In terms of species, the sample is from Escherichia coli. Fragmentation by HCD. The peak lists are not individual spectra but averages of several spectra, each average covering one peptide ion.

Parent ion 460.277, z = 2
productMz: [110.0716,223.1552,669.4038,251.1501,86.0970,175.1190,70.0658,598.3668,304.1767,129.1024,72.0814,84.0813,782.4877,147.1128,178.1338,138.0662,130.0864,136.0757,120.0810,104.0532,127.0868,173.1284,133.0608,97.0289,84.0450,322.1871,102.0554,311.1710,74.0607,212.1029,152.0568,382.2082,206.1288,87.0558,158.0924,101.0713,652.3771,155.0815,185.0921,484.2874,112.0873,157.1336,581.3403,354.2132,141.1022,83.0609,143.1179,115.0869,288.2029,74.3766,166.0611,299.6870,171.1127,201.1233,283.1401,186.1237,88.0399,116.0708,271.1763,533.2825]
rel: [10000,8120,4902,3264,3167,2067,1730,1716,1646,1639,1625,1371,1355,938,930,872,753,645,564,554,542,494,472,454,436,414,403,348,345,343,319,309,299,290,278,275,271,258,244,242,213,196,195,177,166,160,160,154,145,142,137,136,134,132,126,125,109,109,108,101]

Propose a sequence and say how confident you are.
* HIAPNVLR	very high, 99%

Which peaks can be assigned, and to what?
175.12: y1+ +R
288.20: y2+ +L
598.37: y5+ +PNV
299.69: y5++
669.40: y6+ +A
782.49: y7+ +I
251.15: b2+ +HI
322.19: b3+ +A
533.28: b5+ +PN
158.09: y1-NH3+
271.18: y2-NH3+
484.29: y4-NH3+
581.34: y5-NH3+
652.38: y6-NH3+
304.18: b3-H2O+
223.16: a2+
212.10: internal-PN
283.14: internal-APN
311.17: internal-PNV
382.21: internal-APNV
70.07: imm P
72.08: imm V
86.10: imm L/I
87.06: imm N
110.07: imm H
112.09: imm R-NH3

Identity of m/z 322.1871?
m/z 322.1871 corresponds to b3+, i.e. the first 3 residues (HIA), charge 1+.

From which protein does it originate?
Phosphoglucosamine mutase (glmM, P31120), residues 188 to 195.

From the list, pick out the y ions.
y1, y2, y5, y6 and y7.

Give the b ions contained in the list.
b2, b3 and b5.